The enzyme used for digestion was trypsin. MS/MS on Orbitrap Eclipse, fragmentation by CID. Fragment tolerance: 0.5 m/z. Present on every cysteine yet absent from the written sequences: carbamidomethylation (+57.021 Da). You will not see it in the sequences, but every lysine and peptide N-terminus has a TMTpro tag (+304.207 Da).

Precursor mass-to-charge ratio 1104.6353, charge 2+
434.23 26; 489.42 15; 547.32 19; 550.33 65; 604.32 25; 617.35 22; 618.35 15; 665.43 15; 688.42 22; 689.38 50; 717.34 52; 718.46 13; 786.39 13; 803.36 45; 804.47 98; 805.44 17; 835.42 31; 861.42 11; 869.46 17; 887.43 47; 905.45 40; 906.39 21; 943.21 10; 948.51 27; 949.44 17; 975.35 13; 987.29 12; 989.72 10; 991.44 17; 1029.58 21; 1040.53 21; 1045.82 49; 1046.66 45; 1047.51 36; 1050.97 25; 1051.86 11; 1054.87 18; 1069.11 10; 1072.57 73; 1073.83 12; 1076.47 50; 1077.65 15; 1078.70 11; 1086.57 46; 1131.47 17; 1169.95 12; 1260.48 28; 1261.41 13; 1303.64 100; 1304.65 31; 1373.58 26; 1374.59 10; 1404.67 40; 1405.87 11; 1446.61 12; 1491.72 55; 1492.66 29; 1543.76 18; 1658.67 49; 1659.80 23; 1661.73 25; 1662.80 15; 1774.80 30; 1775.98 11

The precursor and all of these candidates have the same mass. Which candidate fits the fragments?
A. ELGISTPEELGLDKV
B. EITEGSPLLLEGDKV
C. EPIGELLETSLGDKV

Best fit: A
Matching the b and y ions to the spectrum gives 23 for A, 12 for B and 10 for C.

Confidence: very high, 99%
Interpreted peaks: 1303.64 (y9); 804.47 (b5); 550.33 (y2); 1491.72 (y11); 717.34 (b4); 689.38 (a4); 1658.67 (b13); 887.43 (b6-H2O); 803.36 (y12++); 905.45 (b6); 1404.67 (y10); 835.42 (y5); 1304.65 (y9 isotope); 1774.80 (y14); 1492.66 (y11 isotope); 1260.48 (b9); 948.51 (y6); 1373.58 (b10); 434.23 (b1); 604.32 (b3); 1661.73 (y13); 1659.80 (b13 isotope); 906.39 (b6 isotope); 547.32 (b2); 1543.76 (b12); 1131.47 (b8); 949.44 (y6 isotope); 805.44 (b5 isotope); 1662.80 (y13 isotope); 665.43 (y3); 1261.41 (b9 isotope); 718.46 (b4 isotope); 786.39 (b5-H2O); 1775.98 (y14 isotope); 1374.59 (b10 isotope)